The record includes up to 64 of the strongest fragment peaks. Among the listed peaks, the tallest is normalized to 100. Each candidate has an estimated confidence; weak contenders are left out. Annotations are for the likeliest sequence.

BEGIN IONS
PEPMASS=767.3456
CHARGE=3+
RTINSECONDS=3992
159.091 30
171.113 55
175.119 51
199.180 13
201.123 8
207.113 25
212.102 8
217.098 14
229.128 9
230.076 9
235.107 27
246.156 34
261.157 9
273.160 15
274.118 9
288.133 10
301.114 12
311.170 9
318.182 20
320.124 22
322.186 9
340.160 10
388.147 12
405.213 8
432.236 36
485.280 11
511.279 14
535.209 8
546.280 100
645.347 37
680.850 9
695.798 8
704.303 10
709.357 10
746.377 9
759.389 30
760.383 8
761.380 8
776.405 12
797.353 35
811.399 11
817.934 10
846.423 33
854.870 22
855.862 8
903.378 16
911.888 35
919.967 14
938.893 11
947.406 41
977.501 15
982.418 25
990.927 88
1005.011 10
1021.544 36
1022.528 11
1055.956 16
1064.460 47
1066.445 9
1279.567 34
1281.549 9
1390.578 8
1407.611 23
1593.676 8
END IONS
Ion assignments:
  175.119 y1 +R
  246.156 y2 +A
  432.236 y3 +W
  546.280 y4 +N
  645.347 y5 +V
  759.389 y6 +N
  846.423 y7 +S
  171.113 b2 +GL
  318.182 b3 +F
  405.213 b4 +S
  229.128 y2-NH3
  301.114 internal-AND
  388.147 internal-SAND
  159.091 immonium W
Possible sequences:
- GLFSANDWQCKTCSNVNWAR (99%)
Modified residues: none; Monoisotopic mass: 2299.0263 Da; Error: -4.9 ppm; Bond coverage: 10 of 19; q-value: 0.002; Species: Homo sapiens

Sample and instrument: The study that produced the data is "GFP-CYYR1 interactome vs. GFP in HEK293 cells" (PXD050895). The specimen is from Homo sapiens. Sample conditions: strain: HEK293; material: cell lysate; extract: GFP-Trap affinity pull-down. Cleavage enzyme: trypsin. Fragmentation was carried out by HCD, with Q Exactive HF-X as the instrument.